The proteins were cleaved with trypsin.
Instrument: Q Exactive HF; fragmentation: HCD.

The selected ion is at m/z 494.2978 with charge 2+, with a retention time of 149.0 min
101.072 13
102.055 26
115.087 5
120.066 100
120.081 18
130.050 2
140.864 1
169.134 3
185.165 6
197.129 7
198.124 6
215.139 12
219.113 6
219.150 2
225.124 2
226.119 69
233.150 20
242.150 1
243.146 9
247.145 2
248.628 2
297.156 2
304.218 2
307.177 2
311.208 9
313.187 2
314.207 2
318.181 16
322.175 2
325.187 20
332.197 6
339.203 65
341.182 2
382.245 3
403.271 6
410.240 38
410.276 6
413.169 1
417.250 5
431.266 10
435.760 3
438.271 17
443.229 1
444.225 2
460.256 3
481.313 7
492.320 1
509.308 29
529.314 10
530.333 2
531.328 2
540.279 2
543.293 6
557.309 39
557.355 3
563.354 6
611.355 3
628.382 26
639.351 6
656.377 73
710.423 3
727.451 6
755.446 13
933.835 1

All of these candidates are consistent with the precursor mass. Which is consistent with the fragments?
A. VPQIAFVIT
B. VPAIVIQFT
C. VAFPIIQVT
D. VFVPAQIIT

(A)
b and y ions that find a matching peak: 8 for A, 2 for B, 2 for C and 4 for D.

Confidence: very high, 99%
Peak labels:
101.072	Imm-Q
102.055	y1-H2O
120.066	y1
120.081	Imm-F
169.134	a2
197.129	b2
198.124	int PQ-CO
215.139	y2-H2O
219.113	int AF
219.150	int FV-CO
226.119	int PQ
233.150	y2
242.150	int QI
247.145	int FV
307.177	b3-H2O
313.187	int QIA
314.207	y3-H2O
318.181	int AFV
325.187	b3
332.197	int IAF
339.203	int PQI
410.240	int PQIA
410.276	a4
431.266	int IAFV
438.271	b4
460.256	int QIAF
481.313	a5
509.308	b5
557.309	int PQIAF
628.382	a6
639.351	b6-NH3
656.377	b6
727.451	a7
755.446	b7